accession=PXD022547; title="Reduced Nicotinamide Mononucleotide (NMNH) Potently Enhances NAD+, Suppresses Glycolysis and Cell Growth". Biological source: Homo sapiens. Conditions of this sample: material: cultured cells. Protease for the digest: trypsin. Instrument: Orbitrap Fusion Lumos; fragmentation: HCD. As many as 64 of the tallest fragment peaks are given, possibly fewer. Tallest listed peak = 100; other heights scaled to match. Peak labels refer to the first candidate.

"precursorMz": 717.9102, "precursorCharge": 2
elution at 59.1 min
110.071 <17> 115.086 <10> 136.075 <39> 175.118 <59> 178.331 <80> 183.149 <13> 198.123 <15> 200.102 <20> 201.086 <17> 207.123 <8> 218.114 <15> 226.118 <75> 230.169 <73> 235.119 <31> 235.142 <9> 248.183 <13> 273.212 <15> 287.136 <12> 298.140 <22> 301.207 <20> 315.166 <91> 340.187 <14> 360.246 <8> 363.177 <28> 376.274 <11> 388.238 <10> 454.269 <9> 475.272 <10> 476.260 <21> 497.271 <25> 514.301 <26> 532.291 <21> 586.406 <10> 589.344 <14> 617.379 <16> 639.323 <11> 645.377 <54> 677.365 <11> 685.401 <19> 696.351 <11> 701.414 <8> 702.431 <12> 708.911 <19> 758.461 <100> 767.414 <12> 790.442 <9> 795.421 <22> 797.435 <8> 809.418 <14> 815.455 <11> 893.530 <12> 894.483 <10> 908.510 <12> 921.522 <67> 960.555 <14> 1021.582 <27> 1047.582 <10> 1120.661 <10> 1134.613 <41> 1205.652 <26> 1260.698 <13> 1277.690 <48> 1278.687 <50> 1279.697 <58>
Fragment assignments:
y1 +R 175.118
y4 +PLE 514.301
y5 +Y 677.365
y6 +L 790.442
y8 +GL 960.555
y9 +S 1047.582
y10 +S 1134.613
b1 +[TMT6plex]-A 301.207
b2 +S 388.238
b3 +S 475.272
b4 +G 532.291
b5 +L 645.377
b6 +L 758.461
b7 +Y 921.522
b10 +PLE 1260.698
y2-17 287.136
y4-17 497.271
a1 273.212
a2 360.246
a5 617.379
a7 893.530
precursor-18(2+) 708.911
internal PLE 340.187
imm. Y 136.075
intact tag 230.169
Match: [TMT6plex]-ASSGLLYPLER
Match confidence: 99%
Elemental formula: C62[13C]4H108N15[15N]O19; Calculated monoisotopic mass: 1433.8081 Da; Intensity explained: 44%; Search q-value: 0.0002; Observed mass: 1433.806 Da; Order not fixed by the main ion series: P8-E10